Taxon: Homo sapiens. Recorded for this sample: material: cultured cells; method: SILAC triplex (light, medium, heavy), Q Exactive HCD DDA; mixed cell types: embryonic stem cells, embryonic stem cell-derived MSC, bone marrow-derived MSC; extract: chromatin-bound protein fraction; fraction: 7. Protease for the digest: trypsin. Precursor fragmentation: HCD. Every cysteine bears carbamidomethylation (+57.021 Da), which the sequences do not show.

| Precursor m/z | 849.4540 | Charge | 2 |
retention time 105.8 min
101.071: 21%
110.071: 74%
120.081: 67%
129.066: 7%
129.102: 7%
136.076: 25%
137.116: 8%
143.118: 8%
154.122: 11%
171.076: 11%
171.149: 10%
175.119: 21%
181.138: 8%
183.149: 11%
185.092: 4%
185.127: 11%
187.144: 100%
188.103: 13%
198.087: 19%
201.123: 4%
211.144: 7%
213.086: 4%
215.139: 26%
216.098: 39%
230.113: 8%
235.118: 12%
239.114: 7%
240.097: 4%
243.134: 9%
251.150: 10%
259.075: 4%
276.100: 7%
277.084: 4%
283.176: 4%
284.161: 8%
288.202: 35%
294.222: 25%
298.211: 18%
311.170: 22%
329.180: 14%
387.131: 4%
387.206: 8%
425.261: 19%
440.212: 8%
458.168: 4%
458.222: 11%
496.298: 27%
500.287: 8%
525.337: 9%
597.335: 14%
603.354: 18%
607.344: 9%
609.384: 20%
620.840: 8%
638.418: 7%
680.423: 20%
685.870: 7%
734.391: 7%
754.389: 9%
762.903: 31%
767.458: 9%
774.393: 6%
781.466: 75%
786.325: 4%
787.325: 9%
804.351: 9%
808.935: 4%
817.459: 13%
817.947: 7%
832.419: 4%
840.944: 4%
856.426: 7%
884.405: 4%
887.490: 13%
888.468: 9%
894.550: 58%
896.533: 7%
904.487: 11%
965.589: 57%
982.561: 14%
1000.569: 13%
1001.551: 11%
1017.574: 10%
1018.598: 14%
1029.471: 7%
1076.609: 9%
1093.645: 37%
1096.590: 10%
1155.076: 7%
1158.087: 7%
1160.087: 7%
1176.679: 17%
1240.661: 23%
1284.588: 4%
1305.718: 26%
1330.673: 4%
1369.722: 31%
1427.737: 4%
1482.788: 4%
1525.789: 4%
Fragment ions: 175.119 y1, 288.202 y2, 425.261 y3, 496.298 y4, 609.384 y5, 680.423 y6, 781.466 y7, 894.550 y8, 965.589 y9, 1093.645 y10, 620.840 y11^2, 1369.722 y12, 1482.788 y13, 216.098 b2, 329.180 b3, 458.222 b4, 804.351 b7, 1076.609 y10-17, 1176.679 y11-64, 1305.718 y12-64, 198.087 b2-18, 311.170 b3-18, 440.212 b4-18, 787.325 b7-17, 188.103 a2, 817.459 precursor-64^2, 840.944 precursor-17^2, 185.127 int. AI, 187.144 int. TI-28, 215.139 int. TI, 243.134 int. IE, 251.150 int. HL, 259.075 int. EM[Oxidation]-18, 276.100 int. M[Oxidation]Q, 277.084 int. EM[Oxidation], 101.071 immonium Q, 110.071 immonium H
Proposed sequence: NTIEM[Oxidation]QAITALAHLR
Confidence: 0.99
PTMs: oxidation on M5
Molecular formula: C72H124N22O23S
Theoretical neutral mass: 1696.8930 Da
Backbone bonds with an ion: 13 of 14
Protein: GTP-binding protein 4 (GTPBP4, Q9BZE4)
Neutral mass: 1696.893 Da